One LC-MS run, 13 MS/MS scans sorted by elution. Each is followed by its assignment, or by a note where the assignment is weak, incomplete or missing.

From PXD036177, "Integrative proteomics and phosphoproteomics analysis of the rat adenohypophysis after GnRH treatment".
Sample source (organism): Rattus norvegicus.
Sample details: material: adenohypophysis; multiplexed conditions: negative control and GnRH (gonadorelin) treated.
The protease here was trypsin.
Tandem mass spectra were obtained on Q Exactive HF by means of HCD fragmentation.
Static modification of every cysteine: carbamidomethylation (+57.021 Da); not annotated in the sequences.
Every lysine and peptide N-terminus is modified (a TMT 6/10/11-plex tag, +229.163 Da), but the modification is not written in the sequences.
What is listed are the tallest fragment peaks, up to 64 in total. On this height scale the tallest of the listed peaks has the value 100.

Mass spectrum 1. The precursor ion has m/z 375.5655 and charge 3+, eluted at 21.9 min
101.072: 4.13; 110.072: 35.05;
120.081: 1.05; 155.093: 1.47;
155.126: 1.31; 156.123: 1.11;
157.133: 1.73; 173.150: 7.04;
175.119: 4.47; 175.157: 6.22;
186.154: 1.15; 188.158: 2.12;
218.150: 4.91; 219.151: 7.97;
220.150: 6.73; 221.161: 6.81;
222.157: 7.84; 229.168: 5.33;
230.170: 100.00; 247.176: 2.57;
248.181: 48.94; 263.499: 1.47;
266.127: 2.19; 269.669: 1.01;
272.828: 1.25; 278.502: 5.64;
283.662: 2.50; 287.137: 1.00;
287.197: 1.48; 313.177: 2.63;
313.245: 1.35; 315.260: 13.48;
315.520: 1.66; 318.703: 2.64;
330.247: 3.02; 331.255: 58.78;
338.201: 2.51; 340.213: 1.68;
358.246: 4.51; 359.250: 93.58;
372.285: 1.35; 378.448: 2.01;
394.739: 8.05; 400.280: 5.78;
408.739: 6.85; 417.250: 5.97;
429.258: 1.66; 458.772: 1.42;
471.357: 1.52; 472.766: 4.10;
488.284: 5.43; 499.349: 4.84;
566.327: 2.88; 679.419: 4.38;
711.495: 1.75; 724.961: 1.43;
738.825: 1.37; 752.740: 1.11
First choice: GLVHALER selected as M+1 [possible, 60%]
Ions assigned:
- 230.170: intact tag
- 110.072: imm. H
- 417.250: y3
- 400.280: b2
- 488.284: y4
- 499.349: b3
- 175.119: y1
- 318.703: b4++
- 313.177: y5++
- 471.357: a3
- 287.197: b1
- 372.285: a2
- 287.137: y2-NH3

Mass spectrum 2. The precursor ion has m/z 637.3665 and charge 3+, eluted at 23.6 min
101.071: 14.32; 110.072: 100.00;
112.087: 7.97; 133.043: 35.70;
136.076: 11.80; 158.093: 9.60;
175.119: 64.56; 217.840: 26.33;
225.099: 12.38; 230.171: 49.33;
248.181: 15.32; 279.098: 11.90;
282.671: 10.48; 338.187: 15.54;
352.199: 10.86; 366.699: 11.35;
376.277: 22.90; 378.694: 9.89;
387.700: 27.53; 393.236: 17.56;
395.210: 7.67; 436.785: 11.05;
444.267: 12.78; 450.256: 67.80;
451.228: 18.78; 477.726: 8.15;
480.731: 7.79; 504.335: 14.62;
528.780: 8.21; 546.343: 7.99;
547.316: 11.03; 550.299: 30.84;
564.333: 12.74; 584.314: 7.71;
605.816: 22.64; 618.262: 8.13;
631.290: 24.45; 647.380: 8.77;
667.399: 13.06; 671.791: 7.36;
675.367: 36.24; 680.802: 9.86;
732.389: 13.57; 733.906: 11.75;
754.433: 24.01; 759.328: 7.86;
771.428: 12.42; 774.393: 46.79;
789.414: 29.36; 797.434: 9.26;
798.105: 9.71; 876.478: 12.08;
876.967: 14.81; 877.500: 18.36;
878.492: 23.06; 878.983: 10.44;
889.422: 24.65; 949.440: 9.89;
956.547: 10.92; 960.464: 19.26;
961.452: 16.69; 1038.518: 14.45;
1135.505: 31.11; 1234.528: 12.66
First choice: VDAKPEVQ(+0.98)SQPPR [unlikely, 30%]
Ions assigned:
- 175.119: y1
- 230.171: intact tag
- 1038.518: y9
- 101.071: imm. Q
- 444.267: b2
- 771.428: b10++
- 733.906: y11++
- 436.785: b4++
- 352.199: y3-NH3
- 158.093: y1-NH3
- 112.087: imm. R-NH3
- 584.314: y5

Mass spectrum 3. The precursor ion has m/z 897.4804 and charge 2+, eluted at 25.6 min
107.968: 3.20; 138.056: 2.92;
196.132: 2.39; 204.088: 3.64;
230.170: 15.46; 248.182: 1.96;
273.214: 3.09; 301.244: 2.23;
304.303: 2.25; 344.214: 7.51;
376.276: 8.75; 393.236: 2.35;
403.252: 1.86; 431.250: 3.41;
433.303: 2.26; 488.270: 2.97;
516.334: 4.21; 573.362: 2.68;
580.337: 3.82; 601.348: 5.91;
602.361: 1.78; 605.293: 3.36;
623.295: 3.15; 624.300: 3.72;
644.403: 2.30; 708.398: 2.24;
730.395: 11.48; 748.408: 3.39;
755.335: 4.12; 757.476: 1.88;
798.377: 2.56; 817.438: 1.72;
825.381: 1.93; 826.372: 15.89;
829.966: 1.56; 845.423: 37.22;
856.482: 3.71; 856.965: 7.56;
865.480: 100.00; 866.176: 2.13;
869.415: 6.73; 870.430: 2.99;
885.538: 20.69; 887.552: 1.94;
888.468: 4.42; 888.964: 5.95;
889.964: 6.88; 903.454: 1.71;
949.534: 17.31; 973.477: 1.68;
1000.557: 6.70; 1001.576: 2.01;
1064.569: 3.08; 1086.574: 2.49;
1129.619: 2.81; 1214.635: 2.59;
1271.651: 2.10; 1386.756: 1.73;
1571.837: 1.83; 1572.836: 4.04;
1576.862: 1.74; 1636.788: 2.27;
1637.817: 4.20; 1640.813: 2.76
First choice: NSGIEN(+0.98)GALQGM(+15.99)K [confident, 99%]
Modifications: deamidation on N6 and oxidation on M12; Precursor error: +3.8 ppm; Matched intensity: 67%; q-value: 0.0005
Ions assigned:
- 865.480: precursor-CH4SO++
- 845.423: b6
- 885.538: y7-CH4SO
- 949.534: y7
- 230.170: intact tag
- 730.395: b5
- 376.276: y1
- 344.214: b1
- 888.964: precursor-NH3++
- 601.348: b4
- 888.468: precursor-H2O++
- 516.334: y3-CH4SO
- 580.337: y3
- 431.250: b2
- 1064.569: y8
- 488.270: b3
- 1129.619: y9-CH4SO
- 573.362: a4
- 1214.635: b10
- 1086.574: b9
- 708.398: y4
- 1271.651: b11
- 403.252: a2
- 1386.756: y12-CH4SO
- 973.477: b8

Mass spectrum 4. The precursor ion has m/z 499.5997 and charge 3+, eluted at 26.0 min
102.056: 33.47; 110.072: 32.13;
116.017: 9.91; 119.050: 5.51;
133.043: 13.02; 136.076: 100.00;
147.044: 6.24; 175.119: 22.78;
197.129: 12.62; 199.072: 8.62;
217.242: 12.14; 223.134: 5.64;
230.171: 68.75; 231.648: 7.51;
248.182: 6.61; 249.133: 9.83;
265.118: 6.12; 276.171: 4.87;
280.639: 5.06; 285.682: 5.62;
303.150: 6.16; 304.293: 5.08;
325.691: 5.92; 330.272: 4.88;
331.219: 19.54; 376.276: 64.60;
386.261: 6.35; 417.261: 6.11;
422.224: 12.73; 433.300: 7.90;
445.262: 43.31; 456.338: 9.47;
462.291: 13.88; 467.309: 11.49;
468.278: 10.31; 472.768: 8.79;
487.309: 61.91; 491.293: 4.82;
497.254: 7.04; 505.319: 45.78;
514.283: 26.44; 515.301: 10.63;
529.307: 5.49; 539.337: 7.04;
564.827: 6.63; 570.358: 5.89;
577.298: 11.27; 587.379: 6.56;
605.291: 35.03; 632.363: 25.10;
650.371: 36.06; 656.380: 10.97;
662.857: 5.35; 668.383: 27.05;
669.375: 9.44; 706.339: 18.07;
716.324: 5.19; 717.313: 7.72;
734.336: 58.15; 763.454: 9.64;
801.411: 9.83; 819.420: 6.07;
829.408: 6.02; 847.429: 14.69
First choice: TNCELYE(-18.01)K [likely, 75%]
Ions assigned:
- 136.076: imm. Y
- 230.171: intact tag
- 376.276: y1
- 487.309: y2
- 734.336: b4
- 445.262: b2
- 650.371: y3
- 605.291: b3
- 102.056: imm. E
- 632.363: y3-H2O
- 331.219: b1
- 706.339: a4
- 847.429: b5
- 133.043: imm. C(cam)
- 577.298: a3
- 763.454: y4
- 717.313: b4-NH3
- 819.420: a5
- 829.408: b5-H2O
- 325.691: y3++
- 716.324: b4-H2O

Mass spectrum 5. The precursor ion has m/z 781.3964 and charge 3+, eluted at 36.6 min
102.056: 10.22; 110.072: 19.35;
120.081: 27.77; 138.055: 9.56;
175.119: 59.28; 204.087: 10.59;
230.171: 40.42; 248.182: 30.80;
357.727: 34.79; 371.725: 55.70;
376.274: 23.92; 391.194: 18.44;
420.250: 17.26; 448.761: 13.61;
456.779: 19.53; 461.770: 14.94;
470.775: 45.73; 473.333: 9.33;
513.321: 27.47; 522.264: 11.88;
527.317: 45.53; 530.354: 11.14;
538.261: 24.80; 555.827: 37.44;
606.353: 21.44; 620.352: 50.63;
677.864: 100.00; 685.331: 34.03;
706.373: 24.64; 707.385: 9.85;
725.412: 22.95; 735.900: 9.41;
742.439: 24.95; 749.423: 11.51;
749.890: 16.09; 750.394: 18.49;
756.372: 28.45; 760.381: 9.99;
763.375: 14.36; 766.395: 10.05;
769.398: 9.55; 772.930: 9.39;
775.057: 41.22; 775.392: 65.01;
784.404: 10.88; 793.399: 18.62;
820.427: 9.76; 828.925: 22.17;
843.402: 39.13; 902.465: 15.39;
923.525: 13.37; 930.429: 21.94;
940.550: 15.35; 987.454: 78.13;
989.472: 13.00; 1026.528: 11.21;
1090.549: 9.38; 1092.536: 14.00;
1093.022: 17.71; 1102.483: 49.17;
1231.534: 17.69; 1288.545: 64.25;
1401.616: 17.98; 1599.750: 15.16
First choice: RVQEPTLGEDGSSAFFSER selected as M+1 [confident, 99%]
Modifications: only the fixed ones; Matched intensity: 72%; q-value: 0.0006
Ions assigned:
- 677.864: b10++
- 987.454: y9
- 775.392: precursor-NH3+++
- 1288.545: y12
- 175.119: y1
- 371.725: b4++
- 620.352: b9++
- 1102.483: y10
- 470.775: b6++
- 527.317: b7++
- 775.057: precursor-H2O+++
- 230.171: intact tag
- 843.402: y7
- 555.827: b8++
- 685.331: y5
- 756.372: y6
- 120.081: imm. F
- 742.439: b4
- 538.261: y4
- 706.373: b11++
- 725.412: b4-NH3
- 828.925: b14++
- 930.429: y8
- 793.399: b13++
- 750.394: b12++ M+1
- 391.194: y3
- 1231.534: y11
- 420.250: b5++
- 749.890: b12++
- 902.465: b15++
- 940.550: b6
- 461.770: b6-H2O++
- 784.404: b13-H2O++
- 102.056: imm. E

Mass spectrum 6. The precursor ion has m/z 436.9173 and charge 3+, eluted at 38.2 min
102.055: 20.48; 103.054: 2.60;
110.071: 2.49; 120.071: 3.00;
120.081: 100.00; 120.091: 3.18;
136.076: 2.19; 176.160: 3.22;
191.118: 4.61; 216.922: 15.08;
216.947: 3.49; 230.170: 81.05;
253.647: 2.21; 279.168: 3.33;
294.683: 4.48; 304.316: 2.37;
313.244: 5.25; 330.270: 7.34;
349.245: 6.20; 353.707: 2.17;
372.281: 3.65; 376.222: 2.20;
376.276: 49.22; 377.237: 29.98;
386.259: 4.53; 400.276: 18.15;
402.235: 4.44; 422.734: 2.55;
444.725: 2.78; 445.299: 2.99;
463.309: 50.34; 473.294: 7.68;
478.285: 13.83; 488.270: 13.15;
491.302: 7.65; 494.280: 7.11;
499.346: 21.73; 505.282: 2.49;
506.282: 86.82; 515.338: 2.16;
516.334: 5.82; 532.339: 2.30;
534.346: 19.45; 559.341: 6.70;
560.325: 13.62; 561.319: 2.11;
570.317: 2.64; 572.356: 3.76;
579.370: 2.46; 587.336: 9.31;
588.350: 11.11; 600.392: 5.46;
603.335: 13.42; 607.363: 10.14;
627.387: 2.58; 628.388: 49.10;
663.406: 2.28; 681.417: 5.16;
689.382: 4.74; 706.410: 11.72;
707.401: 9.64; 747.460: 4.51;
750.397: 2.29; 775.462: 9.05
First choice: FEPFS(-18.01)NK [probable, 90%]
Modifications: dehydration on S5; Precursor error: +1.6 ppm; Matched intensity: 56%; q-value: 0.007
Ions assigned:
- 120.081: imm. F
- 506.282: b2
- 230.170: intact tag
- 376.276: y1
- 377.237: b1
- 102.055: imm. E
- 478.285: a2
- 603.335: b3
- 488.270: b2-H2O
- 706.410: y4
- 473.294: y2-NH3
- 559.341: y3
- 349.245: a1
- 689.382: y4-NH3
- 402.235: y5++
- 750.397: b4
- 353.707: y4++

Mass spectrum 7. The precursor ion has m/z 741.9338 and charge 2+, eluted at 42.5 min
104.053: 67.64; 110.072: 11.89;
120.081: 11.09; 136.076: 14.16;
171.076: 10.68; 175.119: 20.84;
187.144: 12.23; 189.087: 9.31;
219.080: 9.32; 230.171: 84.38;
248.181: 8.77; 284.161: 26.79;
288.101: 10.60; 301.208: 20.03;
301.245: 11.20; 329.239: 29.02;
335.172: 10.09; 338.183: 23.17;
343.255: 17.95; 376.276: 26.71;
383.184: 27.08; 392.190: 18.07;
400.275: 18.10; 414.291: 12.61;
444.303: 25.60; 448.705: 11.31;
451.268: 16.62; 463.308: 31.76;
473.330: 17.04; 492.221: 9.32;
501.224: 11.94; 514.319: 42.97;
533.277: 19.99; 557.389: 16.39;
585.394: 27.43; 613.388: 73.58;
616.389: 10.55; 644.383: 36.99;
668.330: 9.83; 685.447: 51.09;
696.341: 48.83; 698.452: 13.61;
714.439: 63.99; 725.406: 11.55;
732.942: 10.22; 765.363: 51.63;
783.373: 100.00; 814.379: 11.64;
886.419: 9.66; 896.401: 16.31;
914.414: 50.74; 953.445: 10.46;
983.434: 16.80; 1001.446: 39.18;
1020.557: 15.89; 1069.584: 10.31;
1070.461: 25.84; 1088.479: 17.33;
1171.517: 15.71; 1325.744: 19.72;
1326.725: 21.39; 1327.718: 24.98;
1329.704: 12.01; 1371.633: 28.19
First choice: AIGLSSFDSK [likely, 65%]
Ions assigned:
- 230.171: intact tag
- 463.308: y2
- 376.276: y1
- 301.208: b1
- 1020.557: b8
- 414.291: b2
- 725.406: y4
- 120.081: imm. F

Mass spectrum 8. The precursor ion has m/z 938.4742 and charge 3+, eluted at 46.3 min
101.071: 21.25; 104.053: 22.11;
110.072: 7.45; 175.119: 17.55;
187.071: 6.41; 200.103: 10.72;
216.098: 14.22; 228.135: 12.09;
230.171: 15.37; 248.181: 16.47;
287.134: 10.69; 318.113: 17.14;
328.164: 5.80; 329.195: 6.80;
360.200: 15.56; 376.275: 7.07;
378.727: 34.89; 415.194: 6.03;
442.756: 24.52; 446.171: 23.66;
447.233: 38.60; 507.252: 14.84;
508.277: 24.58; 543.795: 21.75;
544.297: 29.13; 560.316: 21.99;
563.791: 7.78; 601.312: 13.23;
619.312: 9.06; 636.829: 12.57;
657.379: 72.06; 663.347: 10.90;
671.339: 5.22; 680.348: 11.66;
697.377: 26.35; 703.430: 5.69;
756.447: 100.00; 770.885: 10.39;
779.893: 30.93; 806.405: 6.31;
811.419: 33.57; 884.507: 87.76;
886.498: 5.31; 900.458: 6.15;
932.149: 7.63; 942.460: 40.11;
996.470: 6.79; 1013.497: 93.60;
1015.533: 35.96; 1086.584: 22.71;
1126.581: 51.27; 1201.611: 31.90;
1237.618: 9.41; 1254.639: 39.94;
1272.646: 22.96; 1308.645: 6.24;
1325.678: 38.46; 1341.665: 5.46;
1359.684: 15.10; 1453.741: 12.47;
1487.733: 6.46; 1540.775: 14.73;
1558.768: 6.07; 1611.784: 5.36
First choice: ENALVQMADASQAQIAMNHLSGQR selected as M+1 [confident, 99%]
Modifications: only the fixed ones; Matched intensity: 81%; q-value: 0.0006
Ions assigned:
- 756.447: b5
- 1013.497: y9
- 884.507: b6
- 657.379: b4
- 1126.581: y10
- 942.460: y8
- 1254.639: y11
- 447.233: y4
- 1325.678: y12
- 811.419: y7
- 1201.611: b9
- 544.297: b3
- 697.377: y6
- 446.171: internal-QMAD
- 1272.646: b10
- 1086.584: b8
- 104.053: imm. M
- 560.316: y5
- 101.071: imm. Q
- 175.119: y1
- 318.113: internal-MAD
- 360.200: y3
- 230.171: intact tag
- 1359.684: b11
- 507.252: y9++
- 1540.775: y14
- 216.098: internal-SQ
- 1453.741: y13
- 228.135: internal-VQ
- 680.348: y6-NH3
- 663.347: y12++
- 200.103: internal-QA
- 287.134: internal-ASQ
- 770.885: y14++
- 1237.618: y11-NH3
- 619.312: y11-NH3++
- 563.791: y10++
- 110.072: imm. H
- 996.470: y9-NH3
- 1487.733: b12
- 187.071: internal-AD
- 806.405: y15++
- 1308.645: y12-NH3
- 1558.768: b13
- 415.194: internal-SQAQ
- 328.164: internal-QAQ
- 1341.665: b11-H2O

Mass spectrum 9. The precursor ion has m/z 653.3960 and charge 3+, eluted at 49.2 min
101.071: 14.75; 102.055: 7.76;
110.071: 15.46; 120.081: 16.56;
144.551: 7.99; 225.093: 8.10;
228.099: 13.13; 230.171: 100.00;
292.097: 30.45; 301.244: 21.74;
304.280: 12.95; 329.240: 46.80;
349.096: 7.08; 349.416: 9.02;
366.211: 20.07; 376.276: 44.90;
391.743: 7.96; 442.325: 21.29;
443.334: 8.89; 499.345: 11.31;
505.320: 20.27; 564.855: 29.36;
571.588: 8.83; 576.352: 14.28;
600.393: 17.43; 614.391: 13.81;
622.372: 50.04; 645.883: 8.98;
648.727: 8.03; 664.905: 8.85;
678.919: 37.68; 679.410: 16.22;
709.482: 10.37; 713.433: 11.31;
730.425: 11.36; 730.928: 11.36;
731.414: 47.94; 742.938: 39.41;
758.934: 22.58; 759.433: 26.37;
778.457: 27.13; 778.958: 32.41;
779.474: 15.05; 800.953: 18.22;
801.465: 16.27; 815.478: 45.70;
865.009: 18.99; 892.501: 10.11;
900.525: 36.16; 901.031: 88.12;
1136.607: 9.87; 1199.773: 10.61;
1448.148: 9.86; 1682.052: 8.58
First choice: no peptide assigned

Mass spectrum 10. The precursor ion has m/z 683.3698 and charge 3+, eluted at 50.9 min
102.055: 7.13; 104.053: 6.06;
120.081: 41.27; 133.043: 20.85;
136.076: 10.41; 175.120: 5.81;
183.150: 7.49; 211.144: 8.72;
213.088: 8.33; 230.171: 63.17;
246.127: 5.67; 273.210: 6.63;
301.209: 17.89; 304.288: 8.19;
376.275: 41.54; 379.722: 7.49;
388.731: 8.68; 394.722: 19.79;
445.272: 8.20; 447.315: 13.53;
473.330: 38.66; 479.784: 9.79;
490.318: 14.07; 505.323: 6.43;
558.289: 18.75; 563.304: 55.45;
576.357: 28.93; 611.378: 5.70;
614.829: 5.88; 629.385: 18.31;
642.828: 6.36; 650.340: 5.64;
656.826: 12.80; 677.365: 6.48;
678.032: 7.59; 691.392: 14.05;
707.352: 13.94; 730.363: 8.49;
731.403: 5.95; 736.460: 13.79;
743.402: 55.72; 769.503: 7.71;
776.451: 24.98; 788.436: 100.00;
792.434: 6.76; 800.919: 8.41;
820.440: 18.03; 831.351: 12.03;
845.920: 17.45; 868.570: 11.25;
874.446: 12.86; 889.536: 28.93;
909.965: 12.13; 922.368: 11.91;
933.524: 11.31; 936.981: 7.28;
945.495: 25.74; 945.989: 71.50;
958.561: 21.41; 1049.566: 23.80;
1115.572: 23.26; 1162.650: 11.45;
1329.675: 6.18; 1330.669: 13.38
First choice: AFDSGIIPMEFVNK plus a sodium ion in place of a proton (+21.982 Da), site not determined [probable, 90%]
Ions assigned:
- 230.171: intact tag
- 743.402: y11++
- 563.304: b3
- 376.275: y1
- 120.081: imm. F
- 1115.572: y7
- 558.289: y7++
- 820.440: b6
- 301.209: b1
- 490.318: y2
- 707.352: b5
- 736.460: y4
- 874.446: y13++
- 933.524: b7
- 800.919: y12++
- 273.210: a1
- 677.365: precursor-H2O+++
- 104.053: imm. M
- 614.829: y8++
- 650.340: b4

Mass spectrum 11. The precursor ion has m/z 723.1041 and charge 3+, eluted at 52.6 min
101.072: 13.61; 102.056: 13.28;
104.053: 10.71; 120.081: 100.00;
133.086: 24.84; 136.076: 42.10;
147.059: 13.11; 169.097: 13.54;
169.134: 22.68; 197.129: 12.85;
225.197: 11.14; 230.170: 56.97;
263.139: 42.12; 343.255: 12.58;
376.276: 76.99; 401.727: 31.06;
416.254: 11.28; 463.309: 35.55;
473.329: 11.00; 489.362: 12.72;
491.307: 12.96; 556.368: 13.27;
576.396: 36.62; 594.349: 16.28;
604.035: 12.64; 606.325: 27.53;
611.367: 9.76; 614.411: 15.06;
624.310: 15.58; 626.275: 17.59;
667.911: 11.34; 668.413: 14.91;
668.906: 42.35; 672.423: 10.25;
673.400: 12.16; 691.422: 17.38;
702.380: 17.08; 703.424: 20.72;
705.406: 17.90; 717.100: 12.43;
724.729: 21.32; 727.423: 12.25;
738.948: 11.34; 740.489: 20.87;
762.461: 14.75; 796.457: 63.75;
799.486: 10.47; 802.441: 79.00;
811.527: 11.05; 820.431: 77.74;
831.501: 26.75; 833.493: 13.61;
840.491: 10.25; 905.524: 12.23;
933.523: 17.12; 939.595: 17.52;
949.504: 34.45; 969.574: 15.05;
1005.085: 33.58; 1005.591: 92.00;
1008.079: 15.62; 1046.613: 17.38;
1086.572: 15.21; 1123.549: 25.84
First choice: unassigned

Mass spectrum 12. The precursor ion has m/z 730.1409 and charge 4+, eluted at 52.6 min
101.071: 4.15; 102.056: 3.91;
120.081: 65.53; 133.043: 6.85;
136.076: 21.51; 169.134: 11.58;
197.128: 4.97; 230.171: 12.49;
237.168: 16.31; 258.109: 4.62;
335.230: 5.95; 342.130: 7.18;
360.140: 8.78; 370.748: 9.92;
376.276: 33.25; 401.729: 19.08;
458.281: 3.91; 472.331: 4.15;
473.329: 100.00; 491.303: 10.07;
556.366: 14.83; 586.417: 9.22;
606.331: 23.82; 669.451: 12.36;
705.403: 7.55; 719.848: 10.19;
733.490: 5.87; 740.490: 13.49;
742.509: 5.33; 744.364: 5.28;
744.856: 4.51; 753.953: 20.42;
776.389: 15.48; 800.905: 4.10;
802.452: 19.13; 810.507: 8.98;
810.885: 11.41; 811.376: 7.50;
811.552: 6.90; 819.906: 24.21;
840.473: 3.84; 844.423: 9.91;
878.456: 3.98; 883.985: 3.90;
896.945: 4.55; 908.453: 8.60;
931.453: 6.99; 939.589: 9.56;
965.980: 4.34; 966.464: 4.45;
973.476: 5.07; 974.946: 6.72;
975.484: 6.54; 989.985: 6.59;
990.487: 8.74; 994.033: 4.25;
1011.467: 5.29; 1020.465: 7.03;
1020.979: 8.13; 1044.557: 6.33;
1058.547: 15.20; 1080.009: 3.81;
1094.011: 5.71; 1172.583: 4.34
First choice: INVLAAQYQSLLNSYGEPVDDK with a sodium ion in place of a proton (+21.982 Da); the site is not settled [probable, 90%]
Ions assigned:
- 376.276: y1
- 606.331: y3
- 136.076: imm. Y
- 802.452: y5
- 401.729: y5++
- 556.366: b3
- 740.490: b5
- 230.171: intact tag
- 669.451: b4
- 491.303: y2
- 844.423: y13++
- 939.589: b7
- 990.487: y15++ M+1
- 908.453: y14++
- 705.403: y4
- 989.985: y15++
- 744.364: y11++
- 1172.583: y19-H2O++
- 101.071: imm. Q
- 800.905: y12++

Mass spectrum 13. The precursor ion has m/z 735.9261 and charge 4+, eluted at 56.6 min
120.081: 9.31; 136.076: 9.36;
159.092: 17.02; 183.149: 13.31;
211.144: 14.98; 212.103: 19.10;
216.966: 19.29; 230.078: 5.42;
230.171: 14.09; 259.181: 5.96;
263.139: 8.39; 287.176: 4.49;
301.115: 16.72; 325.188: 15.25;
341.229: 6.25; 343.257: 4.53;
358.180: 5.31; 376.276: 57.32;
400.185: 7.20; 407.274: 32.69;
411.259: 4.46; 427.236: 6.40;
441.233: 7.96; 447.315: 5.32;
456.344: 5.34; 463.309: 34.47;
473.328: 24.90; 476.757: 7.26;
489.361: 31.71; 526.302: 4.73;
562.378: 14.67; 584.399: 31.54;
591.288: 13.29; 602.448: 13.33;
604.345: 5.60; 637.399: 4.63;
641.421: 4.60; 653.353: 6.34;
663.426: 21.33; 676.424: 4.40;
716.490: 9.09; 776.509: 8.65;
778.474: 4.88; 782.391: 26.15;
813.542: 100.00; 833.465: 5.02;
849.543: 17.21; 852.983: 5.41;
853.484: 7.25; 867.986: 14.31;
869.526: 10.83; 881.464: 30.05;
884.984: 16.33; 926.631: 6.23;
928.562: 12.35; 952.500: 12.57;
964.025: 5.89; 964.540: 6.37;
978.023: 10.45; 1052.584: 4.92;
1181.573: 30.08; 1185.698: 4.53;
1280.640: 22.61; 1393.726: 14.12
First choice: LLQPPAPIM(+15.99)PLDTNWPLLTVSK plus a sodium ion in place of a proton (+21.982 Da), site not determined [unlikely, 30%]; else LLQPPAP(+15.99)IMPLDTNWPLLTVSK with a sodium ion in place of a proton (+21.982 Da) (unlocalised) [unlikely, 5%]
Ions assigned (top candidate):
- 376.276: y1
- 463.309: y2
- 584.399: b3
- 663.426: y4
- 849.543: b6
- 159.092: imm. W
- 562.378: y3
- 867.986: y13++
- 230.171: intact tag
- 776.509: y5
- 456.344: b2
- 358.180: internal-PIM(+15.99)
- 343.257: b1